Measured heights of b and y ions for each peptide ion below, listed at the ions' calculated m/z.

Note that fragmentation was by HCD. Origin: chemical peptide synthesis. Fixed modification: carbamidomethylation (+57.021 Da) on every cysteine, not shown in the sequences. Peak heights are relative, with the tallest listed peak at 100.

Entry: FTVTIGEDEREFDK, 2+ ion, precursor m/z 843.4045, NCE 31
- [147.113, 31] (y(1))
- [249.123, 51] (b(2))
- [262.140, 18] (y(2))
- [348.192, 13] (b(3))
- [409.208, 7] (y(3))
- [449.239, 18] (b(4))
- [534.236, 4] (y(8) 2+)
- [538.251, 2] (y(4))
- [562.324, 6] (b(5))
- [562.746, 3] (y(9) 2+)
- [619.288, 14] (y(10) 2+)
- [619.345, 2] (b(6))
- [669.812, 30] (y(11) 2+)
- [694.352, 6] (y(5))
- [719.346, 25] (y(12) 2+)
- [769.870, 3] (y(13) 2+)
- [823.394, 24] (y(6))
- [938.421, 12] (y(7))
- [1067.464, 10] (y(8))
- [1124.485, 100] (y(9))
- [1148.558, 2] (b(10))
- [1237.570, 32] (y(10))
- [1277.601, 4] (b(11))
- [1338.617, 38] (y(11))
- [1424.669, 3] (b(12))
- [1437.686, 14] (y(12))
- [1539.696, 4] (b(13))

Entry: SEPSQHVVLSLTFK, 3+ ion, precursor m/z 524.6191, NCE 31
- [147.113, 50] (y(1))
- [217.082, 63] (b(2))
- [294.181, 24] (y(2))
- [298.176, 10] (y(5) 2+)
- [395.229, 22] (y(3))
- [401.167, 3] (b(4))
- [508.313, 13] (y(4))
- [522.316, 23] (y(9) 2+)
- [529.225, 2] (b(5))
- [586.345, 12] (y(10) 2+)
- [589.314, 4] (b(11) 2+)
- [595.345, 26] (y(5))
- [629.861, 16] (y(11) 2+)
- [678.388, 100] (y(12) 2+)
- [708.429, 30] (y(6))
- [713.372, 4] (b(13) 2+)
- [807.497, 35] (y(7))
- [906.566, 19] (y(8))
- [1043.625, 21] (y(9))
- [1258.715, 2] (y(11))

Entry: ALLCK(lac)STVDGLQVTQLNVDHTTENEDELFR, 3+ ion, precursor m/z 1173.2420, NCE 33
- [175.119, 31] (y(1))
- [185.128, 55] (b(2))
- [298.213, 29] (b(3))
- [435.271, 11] (y(3))
- [564.314, 45] (y(4))
- [695.815, 10] (y(11) 2+)
- [916.427, 9] (y(15) 2+)
- [922.427, 21] (y(7))
- [1030.980, 41] (y(17) 2+)
- [1080.514, 21] (y(18) 2+)
- [1152.517, 25] (y(9))
- [1229.596, 31] (y(21) 2+)
- [1230.640, 100] (b(11))
- [1253.564, 36] (y(10))
- [1287.109, 47] (y(22) 2+)
- [1336.644, 27] (y(23) 2+)
- [1387.167, 16] (y(24) 2+)
- [1390.623, 48] (y(11))
- [1430.683, 26] (y(25) 2+)
- [1505.650, 36] (y(12))
- [1604.719, 23] (y(13))
- [1718.762, 24] (y(14))
- [1831.846, 16] (y(15))

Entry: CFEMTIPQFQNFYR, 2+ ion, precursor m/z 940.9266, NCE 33
- [175.119, 10] (y(1))
- [308.106, 11] (b(2))
- [338.182, 2] (y(2))
- [437.149, 26] (b(3))
- [485.251, 1] (y(3))
- [568.189, 2] (b(4))
- [599.294, 3] (y(4))
- [669.237, 1] (b(5))
- [727.352, 2] (y(5))
- [874.421, 4] (y(6))
- [1002.479, 4] (y(7))
- [1099.532, 100] (y(8))
- [1212.616, 10] (y(9))
- [1313.664, 13] (y(10))
- [1444.704, 7] (y(11))
- [1573.747, 6] (y(12))

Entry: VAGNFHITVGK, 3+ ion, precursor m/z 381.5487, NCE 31
- [147.113, 100] (y(1))
- [171.113, 25] (b(2))
- [204.134, 54] (y(2))
- [228.134, 2] (b(3))
- [303.203, 15] (y(3))
- [327.700, 11] (y(6) 2+)
- [342.177, 4] (b(4))
- [401.235, 15] (y(7) 2+)
- [404.250, 31] (y(4))
- [458.256, 16] (y(8) 2+)
- [470.256, 4] (b(9) 2+)
- [486.767, 51] (y(9) 2+)
- [489.246, 2] (b(5))
- [522.285, 86] (y(10) 2+)
- [654.393, 30] (y(6))
- [801.462, 7] (y(7))
- [840.436, 8] (b(8))
- [972.526, 2] (y(9))

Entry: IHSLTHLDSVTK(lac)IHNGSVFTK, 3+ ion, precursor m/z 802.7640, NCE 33
- [147.113, 37] (y(1))
- [248.160, 34] (y(2))
- [251.150, 100] (b(2))
- [338.182, 22] (b(3))
- [395.229, 26] (y(3))
- [445.230, 15] (y(8) 2+)
- [502.762, 7] (b(9) 2+)
- [552.314, 18] (b(5))
- [601.830, 6] (y(10) 2+)
- [638.351, 15] (y(6))
- [652.354, 6] (y(11) 2+)
- [689.373, 12] (b(6))
- [702.878, 8] (b(12) 2+)
- [752.394, 26] (y(7))
- [759.420, 16] (b(13) 2+)
- [827.949, 8] (b(14) 2+)
- [859.460, 12] (y(15) 2+)
- [889.453, 60] (y(8))
- [913.481, 6] (b(16) 2+)
- [917.484, 7] (b(8))
- [927.989, 18] (y(16) 2+)
- [978.513, 19] (y(17) 2+)
- [1002.537, 18] (y(9))
- [1006.532, 8] (b(18) 2+)
- [1035.055, 14] (y(18) 2+)
- [1078.571, 40] (y(19) 2+)
- [1080.066, 10] (b(19) 2+)
- [1103.584, 7] (b(10))
- [1147.100, 8] (y(20) 2+)
- [1202.653, 13] (y(10))
- [1204.632, 10] (b(11))
- [1303.700, 23] (y(11))
- [1404.748, 14] (b(12))
- [1489.801, 12] (y(13))
- [1517.832, 16] (b(13))
- [1604.828, 12] (y(14))

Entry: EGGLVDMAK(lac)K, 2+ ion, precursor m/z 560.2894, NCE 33
- [147.113, 20] (y(1))
- [187.071, 100] (b(2))
- [244.093, 3] (b(3))
- [347.229, 2] (y(2))
- [357.177, 42] (b(4))
- [456.245, 22] (b(5))
- [933.507, 4] (y(8))
- [990.529, 6] (y(9))

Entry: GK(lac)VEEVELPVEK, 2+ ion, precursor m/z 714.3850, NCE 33
- [147.113, 9] (y(1))
- [258.145, 100] (b(2))
- [276.155, 13] (y(2))
- [357.213, 21] (b(3))
- [375.224, 2] (y(3))
- [472.277, 93] (y(4))
- [486.256, 5] (b(4))
- [585.361, 21] (y(5))
- [615.298, 3] (b(5))
- [714.403, 22] (y(6))
- [813.472, 15] (y(7))
- [942.514, 16] (y(8))
- [1053.546, 6] (b(9))
- [1071.557, 41] (y(9))
- [1152.615, 2] (b(10))
- [1170.625, 29] (y(10))

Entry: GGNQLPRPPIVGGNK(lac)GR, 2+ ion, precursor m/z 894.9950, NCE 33
- [175.119, 41] (y(1))
- [229.093, 23] (b(3))
- [357.152, 34] (b(4))
- [470.236, 18] (b(5))
- [533.804, 25] (y(10) 2+)
- [546.299, 12] (y(4))
- [660.381, 21] (y(12) 2+)
- [723.390, 48] (b(7))
- [759.411, 17] (y(7))
- [1030.579, 12] (b(10))
- [1066.600, 100] (y(10))
- [1129.648, 23] (b(11))
- [1357.734, 11] (b(14))
- [1614.871, 20] (b(16))

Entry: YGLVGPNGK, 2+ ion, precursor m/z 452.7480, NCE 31
- [147.113, 5] (y(1))
- [204.134, 7] (y(2))
- [221.092, 51] (b(2))
- [286.164, 1] (y(6) 2+)
- [318.177, 3] (y(3))
- [334.176, 35] (b(3))
- [342.706, 1] (y(7) 2+)
- [415.230, 15] (y(4))
- [433.245, 2] (b(4))
- [472.251, 100] (y(5))
- [571.320, 59] (y(6))
- [587.319, 1] (b(6))
- [684.404, 16] (y(7))
- [741.425, 48] (y(8))

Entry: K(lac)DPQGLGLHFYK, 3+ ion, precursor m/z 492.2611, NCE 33
- [147.113, 68] (y(1))
- [271.134, 12] (b(4) 2+)
- [297.655, 16] (y(4) 2+)
- [310.176, 49] (y(2))
- [316.150, 98] (b(2))
- [382.708, 13] (y(6) 2+)
- [413.203, 23] (b(3))
- [439.250, 8] (y(7) 2+)
- [457.245, 40] (y(3))
- [467.761, 9] (y(8) 2+)
- [531.790, 6] (y(9) 2+)
- [580.317, 56] (y(10) 2+)
- [594.303, 57] (y(4))
- [598.283, 35] (b(5))
- [637.830, 11] (y(11) 2+)
- [707.388, 6] (y(5))
- [764.409, 64] (y(6))
- [768.389, 9] (b(7))
- [877.493, 12] (y(7))
- [934.515, 100] (y(8))
- [1062.573, 18] (y(9))

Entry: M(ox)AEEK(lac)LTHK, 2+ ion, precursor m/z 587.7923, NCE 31
- [147.113, 49] (y(1))
- [219.080, 100] (b(2))
- [284.172, 55] (y(2))
- [348.122, 39] (b(3))
- [349.713, 2] (y(5) 2+)
- [385.219, 36] (y(3))
- [414.235, 6] (y(6) 2+)
- [477.165, 9] (b(4))
- [478.756, 10] (y(7) 2+)
- [498.303, 43] (y(4))
- [514.275, 6] (y(8) 2+)
- [514.740, 2] (b(8) 2+)
- [677.281, 10] (b(5))
- [698.420, 33] (y(5))
- [790.365, 5] (b(6))
- [827.462, 71] (y(6))
- [891.413, 4] (b(7))
- [956.505, 98] (y(7))
- [1027.542, 34] (y(8))
- [1028.472, 5] (b(8))